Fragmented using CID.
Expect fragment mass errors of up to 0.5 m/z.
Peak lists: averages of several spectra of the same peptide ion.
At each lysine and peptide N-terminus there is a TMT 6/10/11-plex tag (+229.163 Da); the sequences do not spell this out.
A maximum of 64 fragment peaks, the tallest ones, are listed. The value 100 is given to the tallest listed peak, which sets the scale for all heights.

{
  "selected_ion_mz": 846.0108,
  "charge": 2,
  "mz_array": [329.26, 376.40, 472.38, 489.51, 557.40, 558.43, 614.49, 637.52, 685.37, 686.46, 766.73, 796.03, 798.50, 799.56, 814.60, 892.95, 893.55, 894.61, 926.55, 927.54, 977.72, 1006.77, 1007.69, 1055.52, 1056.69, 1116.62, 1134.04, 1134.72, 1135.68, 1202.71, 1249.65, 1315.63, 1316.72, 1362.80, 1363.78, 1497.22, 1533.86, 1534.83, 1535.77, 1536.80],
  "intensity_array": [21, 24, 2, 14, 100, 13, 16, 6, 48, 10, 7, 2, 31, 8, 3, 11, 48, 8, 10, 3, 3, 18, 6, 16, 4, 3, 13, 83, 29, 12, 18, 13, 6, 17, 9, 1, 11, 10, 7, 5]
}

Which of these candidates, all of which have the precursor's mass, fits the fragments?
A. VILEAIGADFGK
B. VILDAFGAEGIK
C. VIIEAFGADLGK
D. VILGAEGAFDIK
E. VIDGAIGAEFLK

Answer: E
b and y ion matches: 7 for A, 7 for B, 6 for C, 7 for D and 16 for E.

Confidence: near certain
Fragment ions: 329.26 = b1, 376.40 = y1, 472.38 = y2-NH3, 489.51 = y2, 557.40 = b3, 558.43 = b3 isotope, 614.49 = b4, 685.37 = b5, 686.46 = b5 isotope, 798.50 = b6, 799.56 = b6 isotope, 893.55 = y6, 894.61 = y6 isotope, 926.55 = b8, 927.54 = b8 isotope, 1006.77 = y7, 1007.69 = y7 isotope, 1055.52 = b9, 1056.69 = b9 isotope, 1116.62 = y9-H2O, 1134.72 = y9, 1135.68 = y9 isotope, 1202.71 = b10, 1249.65 = y10, 1315.63 = b11, 1316.72 = b11 isotope, 1362.80 = y11, 1363.78 = y11 isotope